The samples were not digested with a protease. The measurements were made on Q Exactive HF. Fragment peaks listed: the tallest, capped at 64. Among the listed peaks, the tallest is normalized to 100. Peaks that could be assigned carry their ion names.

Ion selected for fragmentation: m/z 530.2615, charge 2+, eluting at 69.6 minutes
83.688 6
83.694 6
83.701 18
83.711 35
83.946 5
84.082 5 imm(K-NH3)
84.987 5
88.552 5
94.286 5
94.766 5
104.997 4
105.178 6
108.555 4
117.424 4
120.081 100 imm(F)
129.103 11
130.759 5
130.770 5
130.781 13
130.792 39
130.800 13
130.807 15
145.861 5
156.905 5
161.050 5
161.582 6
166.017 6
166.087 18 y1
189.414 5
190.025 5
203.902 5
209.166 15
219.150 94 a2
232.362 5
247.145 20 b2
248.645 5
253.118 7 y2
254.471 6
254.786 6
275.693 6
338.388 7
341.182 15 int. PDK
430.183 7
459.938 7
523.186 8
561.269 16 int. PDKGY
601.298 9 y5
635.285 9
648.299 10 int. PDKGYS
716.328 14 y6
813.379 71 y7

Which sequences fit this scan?
VFPDKGYSF, near certain, 99%

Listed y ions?
y1, y2, y5, y6 and y7.

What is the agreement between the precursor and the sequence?
Calc. m/z 530.2609, error +1.1 ppm.

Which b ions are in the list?
b2.

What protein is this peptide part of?
Cytotoxic granule associated RNA binding protein TIA1 (TIA1, P31483), residues 245 to 253.